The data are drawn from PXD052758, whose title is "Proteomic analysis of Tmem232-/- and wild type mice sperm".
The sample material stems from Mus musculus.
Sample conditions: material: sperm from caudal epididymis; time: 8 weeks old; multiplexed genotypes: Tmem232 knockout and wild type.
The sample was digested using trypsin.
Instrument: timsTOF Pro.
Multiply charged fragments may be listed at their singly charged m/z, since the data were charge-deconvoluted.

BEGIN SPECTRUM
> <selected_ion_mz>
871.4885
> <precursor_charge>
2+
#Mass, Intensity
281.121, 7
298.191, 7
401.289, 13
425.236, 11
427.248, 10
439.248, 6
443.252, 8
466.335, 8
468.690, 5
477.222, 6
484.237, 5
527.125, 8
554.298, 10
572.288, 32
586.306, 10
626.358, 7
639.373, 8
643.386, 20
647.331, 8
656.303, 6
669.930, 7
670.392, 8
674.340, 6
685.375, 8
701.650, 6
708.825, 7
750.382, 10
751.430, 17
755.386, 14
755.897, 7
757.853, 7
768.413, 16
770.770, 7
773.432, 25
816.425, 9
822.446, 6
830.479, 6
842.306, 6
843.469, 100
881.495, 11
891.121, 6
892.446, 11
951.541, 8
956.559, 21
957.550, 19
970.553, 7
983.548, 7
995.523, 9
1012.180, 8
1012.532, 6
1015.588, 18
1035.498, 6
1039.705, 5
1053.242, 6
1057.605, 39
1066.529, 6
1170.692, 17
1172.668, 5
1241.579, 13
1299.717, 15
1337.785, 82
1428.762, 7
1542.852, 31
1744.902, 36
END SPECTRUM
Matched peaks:
401.289  y3
643.386  y5
843.469  y7
956.559  y8
1057.605  y9
1170.692  y10
1299.717  y11
1428.762  y12
443.252  b4
572.288  b5
685.375  b6
970.553  b9
626.358  y5-NH3
425.236  b4-H2O
768.413  b7-H2O
881.495  b8-H2O
Sequences that fit:
1. SLLEELTLAENQLLR - 99%
Modified residues: none | Calculated monoisotopic mass: 1740.9622 Da | Error: +0.2 ppm | Share of listed intensity explained: 38% | Source protein: Mimecan (Ogn, Q62000) | Species: Mus musculus | Precursor neutral mass: 1740.962 Da | Specificity: one end was not made by the enzyme